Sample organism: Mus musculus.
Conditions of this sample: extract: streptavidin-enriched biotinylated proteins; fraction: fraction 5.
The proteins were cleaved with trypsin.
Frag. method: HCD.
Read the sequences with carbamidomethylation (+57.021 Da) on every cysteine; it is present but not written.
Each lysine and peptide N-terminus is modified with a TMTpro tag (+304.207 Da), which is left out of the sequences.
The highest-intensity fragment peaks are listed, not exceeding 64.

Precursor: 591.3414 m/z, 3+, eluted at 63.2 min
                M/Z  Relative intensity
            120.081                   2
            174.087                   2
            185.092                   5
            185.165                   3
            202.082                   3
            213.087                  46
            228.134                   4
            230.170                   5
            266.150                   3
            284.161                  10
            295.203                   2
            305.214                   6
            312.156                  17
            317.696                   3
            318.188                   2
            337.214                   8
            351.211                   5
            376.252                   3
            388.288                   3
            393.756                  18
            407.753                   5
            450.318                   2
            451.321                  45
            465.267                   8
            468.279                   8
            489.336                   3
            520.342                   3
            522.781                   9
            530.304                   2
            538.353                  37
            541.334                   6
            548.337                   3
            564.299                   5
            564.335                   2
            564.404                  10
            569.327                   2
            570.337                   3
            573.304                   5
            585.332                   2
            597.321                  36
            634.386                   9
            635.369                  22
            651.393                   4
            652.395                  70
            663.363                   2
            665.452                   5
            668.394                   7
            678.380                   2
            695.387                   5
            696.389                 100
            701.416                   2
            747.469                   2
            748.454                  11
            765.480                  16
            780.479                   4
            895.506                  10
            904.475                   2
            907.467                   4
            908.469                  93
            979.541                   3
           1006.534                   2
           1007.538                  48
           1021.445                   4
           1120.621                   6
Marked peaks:
451.321,y1 +K
538.353,y2 +S
652.395,y3 +N
765.480,y4 +I
468.279,b1 +Y
597.321,b2 +E
696.389,b3 +V
908.469,b5 +PD
1007.538,b6 +V
1120.621,b7 +I
520.342,y2-H2O
634.386,y3-H2O
635.369,y3-NH3
317.696,y3-H2O^2
318.188,y3-NH3^2
747.469,y4-H2O
748.454,y4-NH3
530.304,y7-NH3^2
678.380,b3-H2O
569.327,a2
668.394,a3
979.541,a6
174.087,internal NS-CO
185.092,internal PD-CO
202.082,internal NS
213.087,internal PD
228.134,internal IN
312.156,internal VPD
305.214,intact tag
Peptide call: YEVPDVINSK - very high
Monoisotopic mass: 1771.0013 Da | Precursor mass error: +0.6 ppm | Matched intensity: 78% | Bonds covered: 8 of 9 | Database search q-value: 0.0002